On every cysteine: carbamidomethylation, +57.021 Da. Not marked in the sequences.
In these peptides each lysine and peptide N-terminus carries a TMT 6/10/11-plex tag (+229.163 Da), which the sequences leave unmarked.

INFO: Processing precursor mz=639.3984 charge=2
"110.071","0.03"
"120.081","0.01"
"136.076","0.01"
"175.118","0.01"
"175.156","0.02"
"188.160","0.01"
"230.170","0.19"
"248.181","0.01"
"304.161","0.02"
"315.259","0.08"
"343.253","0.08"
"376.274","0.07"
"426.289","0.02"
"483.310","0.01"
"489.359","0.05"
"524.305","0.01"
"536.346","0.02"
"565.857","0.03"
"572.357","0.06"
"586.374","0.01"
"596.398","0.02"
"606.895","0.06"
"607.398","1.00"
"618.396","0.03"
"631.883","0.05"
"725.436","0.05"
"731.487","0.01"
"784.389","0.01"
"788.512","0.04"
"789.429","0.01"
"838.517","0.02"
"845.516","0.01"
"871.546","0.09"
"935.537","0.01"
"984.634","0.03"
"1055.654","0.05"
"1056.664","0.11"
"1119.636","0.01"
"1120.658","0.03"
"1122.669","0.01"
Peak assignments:
376.274 y1
489.359 y2
618.396 y3
731.487 y4
788.512 y5
935.537 y6
343.253 b1
789.429 b5
871.546 y6-CH4SO
426.289 b2-CH4SO
483.310 b3-CH4SO
596.398 b4-CH4SO
725.436 b5-CH4SO
838.517 b6-CH4SO
315.259 a1
607.398 parent-CH4SO++
230.170 intact tag
Interpretation: LM[+15.9949]GLEIK
How sure: 0.99
Molecular formula: C52[13C]8H106N10[15N]2O15S
Theoretical neutral mass: 1276.7830 Da
Intensity explained: 74%
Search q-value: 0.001
Protein match: Nucleolin (NCL, P15771)
Residues: 345-351
Protein's organism: Gallus gallus
Order taken from the database: none

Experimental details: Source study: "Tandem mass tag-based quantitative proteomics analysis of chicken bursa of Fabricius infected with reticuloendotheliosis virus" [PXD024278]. The sample originates from Gallus gallus. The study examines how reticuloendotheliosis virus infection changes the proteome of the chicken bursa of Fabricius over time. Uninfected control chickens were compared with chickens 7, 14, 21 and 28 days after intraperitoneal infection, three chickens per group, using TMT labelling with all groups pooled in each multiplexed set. Sample conditions: strain: specific-pathogen-free chicken; material: bursa of Fabricius; fraction: 8. Digestion of the proteins employed trypsin. Precursors were fragmented using HCD; instrument: Q Exactive Plus.